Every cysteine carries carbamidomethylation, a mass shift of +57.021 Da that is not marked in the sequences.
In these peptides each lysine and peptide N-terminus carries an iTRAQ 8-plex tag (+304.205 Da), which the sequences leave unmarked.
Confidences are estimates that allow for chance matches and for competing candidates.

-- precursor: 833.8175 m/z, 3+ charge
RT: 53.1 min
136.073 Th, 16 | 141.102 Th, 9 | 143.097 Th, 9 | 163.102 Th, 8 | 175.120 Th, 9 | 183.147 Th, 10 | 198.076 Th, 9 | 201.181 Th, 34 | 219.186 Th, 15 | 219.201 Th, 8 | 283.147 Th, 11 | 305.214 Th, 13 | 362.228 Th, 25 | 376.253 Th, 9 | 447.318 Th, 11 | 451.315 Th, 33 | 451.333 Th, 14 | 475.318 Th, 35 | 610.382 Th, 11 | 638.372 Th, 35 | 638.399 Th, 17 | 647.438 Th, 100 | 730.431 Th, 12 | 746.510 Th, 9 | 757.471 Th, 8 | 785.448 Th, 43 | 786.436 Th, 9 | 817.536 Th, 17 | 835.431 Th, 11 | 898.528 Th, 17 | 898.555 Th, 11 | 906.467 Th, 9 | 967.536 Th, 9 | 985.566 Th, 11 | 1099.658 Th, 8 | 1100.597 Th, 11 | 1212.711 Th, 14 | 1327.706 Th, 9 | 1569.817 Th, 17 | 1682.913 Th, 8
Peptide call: GLYFLSNLDQNIAVPVK
ID confidence: very high
Molecular formula: C102[13C]14H187N27[15N]2O31
Cleavages seen: 13 of 16
Protein's organism: Arachis hypogaea
Stretches of unproven order: N7-L8, Q10-N11, P15-V16
What each peak is: y3 (647.438) | b4 (785.448) | b3 (638.372) | b2 (475.318) | y1 (451.315) | b1 (362.228) | y5 (817.536) | b5 (898.528) | b11 (1569.817) | imm Y (136.073) | b8 (1212.711) | intact tag (305.214) | b6 (985.566) | a3 (610.382) | a2 (447.318) | b6-H2O (967.536) | y4 (746.510) | b9 (1327.706) | b12 (1682.913)

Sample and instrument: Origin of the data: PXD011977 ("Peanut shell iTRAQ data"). The sample was obtained from Arachis hypogaea. Experimental condition: run type: fraction series; material: shell; extract: high-pH reversed-phase peptide fraction; itraq channels: mixed treatment conditions. Digestion of the proteins employed trypsin. The peptides were measured on TripleTOF 5600.